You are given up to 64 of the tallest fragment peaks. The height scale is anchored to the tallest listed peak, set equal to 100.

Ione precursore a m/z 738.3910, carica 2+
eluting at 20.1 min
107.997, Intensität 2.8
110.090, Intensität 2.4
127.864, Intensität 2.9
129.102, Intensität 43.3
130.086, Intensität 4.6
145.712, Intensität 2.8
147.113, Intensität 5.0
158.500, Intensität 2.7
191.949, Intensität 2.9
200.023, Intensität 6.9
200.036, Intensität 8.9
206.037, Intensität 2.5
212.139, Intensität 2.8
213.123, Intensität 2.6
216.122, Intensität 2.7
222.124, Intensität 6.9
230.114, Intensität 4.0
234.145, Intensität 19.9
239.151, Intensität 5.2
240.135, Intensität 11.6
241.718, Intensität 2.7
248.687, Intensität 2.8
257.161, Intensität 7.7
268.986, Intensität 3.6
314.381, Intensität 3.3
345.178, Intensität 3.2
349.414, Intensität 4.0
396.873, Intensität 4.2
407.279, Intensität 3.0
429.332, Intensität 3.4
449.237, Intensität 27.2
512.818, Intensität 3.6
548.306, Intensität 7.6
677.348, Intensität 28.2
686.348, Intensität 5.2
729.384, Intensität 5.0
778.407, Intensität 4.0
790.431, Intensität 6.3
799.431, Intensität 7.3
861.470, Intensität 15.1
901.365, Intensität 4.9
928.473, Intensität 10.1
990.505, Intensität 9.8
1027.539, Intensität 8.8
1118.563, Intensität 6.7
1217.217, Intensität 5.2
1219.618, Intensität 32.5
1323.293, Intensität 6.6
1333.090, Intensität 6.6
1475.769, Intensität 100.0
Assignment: KQTQEAIEVSQSK - firm, 99%
Molecular formula: C61H106N18O24; Monoisotopic mass: 1474.7627 Da; Share of listed intensity explained: 78%; Bond coverage: 10 of 12; Neutral mass: 1474.767 Da; Stretches of unproven order: K1-Q2, S10-Q11
Annotated peaks: 129.102 -> y1-18, 130.086 -> y1-17, 147.113 -> y1, 230.114 -> internal QT, 234.145 -> y2, 239.151 -> b2-18, 240.135 -> b2-17, 257.161 -> b2, 345.178 -> y3-17, 449.237 -> y4, 548.306 -> y5, 677.348 -> y6, 686.348 -> b6, 729.384 -> parent-18(2+), 790.431 -> y7, 799.431 -> b7, 861.470 -> y8, 928.473 -> b8, 990.505 -> y9, 1027.539 -> b9, 1118.563 -> y10, 1219.618 -> y11, 1475.769 -> parent

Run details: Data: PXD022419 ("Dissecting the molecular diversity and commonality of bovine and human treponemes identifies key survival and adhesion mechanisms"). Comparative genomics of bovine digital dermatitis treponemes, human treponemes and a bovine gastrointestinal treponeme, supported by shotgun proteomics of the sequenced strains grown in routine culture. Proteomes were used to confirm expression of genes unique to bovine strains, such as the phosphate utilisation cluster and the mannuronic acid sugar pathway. Sample conditions: organism: Treponema phagedenis; material: cell pellet. Protein cleavage by trypsin. Run on Q Exactive.